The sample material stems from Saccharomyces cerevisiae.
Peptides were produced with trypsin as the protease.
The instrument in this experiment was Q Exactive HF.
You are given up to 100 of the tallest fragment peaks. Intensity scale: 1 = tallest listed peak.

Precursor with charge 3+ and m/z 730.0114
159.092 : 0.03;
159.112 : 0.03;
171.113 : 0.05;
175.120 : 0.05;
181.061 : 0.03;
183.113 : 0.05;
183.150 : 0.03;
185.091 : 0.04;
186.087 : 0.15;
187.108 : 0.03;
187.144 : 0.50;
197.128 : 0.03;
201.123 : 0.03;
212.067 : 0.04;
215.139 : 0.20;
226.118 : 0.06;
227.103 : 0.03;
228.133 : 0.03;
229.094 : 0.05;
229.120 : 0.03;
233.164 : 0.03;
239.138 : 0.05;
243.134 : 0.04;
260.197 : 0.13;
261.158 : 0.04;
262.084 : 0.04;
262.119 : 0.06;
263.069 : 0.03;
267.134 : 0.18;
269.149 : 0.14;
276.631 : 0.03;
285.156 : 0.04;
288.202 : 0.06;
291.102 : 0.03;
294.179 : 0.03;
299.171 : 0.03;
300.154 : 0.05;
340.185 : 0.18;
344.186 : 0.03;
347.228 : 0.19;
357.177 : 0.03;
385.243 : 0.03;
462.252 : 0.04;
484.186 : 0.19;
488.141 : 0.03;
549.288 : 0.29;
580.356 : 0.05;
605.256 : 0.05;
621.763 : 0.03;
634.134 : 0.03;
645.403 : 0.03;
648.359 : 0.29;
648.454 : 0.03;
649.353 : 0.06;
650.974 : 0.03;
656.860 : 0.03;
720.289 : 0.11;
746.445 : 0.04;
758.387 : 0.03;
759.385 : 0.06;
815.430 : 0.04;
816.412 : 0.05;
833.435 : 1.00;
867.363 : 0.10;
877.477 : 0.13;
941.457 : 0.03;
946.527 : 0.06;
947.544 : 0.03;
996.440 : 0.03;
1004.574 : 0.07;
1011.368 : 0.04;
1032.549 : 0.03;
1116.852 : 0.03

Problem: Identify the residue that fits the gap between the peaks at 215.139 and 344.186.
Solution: The gap equals 129.047 and corresponds to glutamate (E), which has a residue mass of 129.043.

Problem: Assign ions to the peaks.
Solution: 833.44 = y8, 187.14 = a2, 549.29 = y5, 648.36 = y6, 215.14 = b2, 347.23 = y3, 186.09 = int. GQ, 260.20 = y2, 720.29 = b6, 867.36 = b7, 759.39 = y7-NH3, 262.12 = int. FN, 946.53 = y9, 183.11 = int. SL-H2O, 229.09 = int. NN, 816.41 = y8-NH3, 605.26 = b5, 171.11 = int. IG, 462.25 = y4, 262.08 = int. NM[Oxidation], 243.13 = int. LE, 815.43 = y8-H2O, 285.16 = int. NIG, 228.13 = int. NI, 263.07 = int. M[Oxidation]D, 357.18 = int. LEN, 197.13 = b2-H2O, 201.12 = int. SL, 299.17 = int. IGQ, 344.19 = b3, 187.11 = int. VS, 159.11 = int. VS-CO

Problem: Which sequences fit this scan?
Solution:
1) TLENM[Oxidation]DFFNNIGQVSDSLK | firm, 99%

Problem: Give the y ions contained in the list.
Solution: y2, y3, y4, y5, y6, y8 and y9.